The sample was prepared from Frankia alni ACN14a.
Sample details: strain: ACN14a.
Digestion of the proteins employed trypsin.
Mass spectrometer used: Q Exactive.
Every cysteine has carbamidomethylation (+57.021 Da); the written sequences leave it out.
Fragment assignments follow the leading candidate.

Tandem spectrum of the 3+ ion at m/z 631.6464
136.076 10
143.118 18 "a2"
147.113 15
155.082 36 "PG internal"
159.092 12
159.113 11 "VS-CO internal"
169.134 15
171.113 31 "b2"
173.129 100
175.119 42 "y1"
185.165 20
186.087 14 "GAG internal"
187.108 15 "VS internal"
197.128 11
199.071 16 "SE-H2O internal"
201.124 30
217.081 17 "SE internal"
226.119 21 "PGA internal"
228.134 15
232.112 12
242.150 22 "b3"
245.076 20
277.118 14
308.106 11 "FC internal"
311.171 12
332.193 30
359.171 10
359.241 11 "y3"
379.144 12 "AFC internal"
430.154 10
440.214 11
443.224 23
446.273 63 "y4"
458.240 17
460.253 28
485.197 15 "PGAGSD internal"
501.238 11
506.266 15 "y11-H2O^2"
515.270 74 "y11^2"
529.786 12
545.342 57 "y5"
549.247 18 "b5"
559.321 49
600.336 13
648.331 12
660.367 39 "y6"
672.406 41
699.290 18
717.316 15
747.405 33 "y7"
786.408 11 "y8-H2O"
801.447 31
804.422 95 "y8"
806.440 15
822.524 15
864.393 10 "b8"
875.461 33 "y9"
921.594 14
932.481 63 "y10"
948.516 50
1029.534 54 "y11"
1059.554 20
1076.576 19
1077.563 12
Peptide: VAAFCVSEPGAGSDVSALR - 99%
Calculated monoisotopic mass: 1891.9098 Da
Precursor error: +4.0 ppm
Explained intensity: 53%
Cleavages seen: 13 of 18
Organism: Frankia alni
Precursor neutral mass: 1891.917 Da
Order not fixed by the main ion series: V1-A2, F4-C5, V6-E8, A17-L18
Probably mixed in: SLDEGQSVQFEIVQGQK, charge 3, m/z 631.32; its peaks: y1 147.113, b2 201.124, y3 332.193, y4 460.253, y5 559.321, y6 672.406, y7 801.447, y8 948.516, y9 1076.576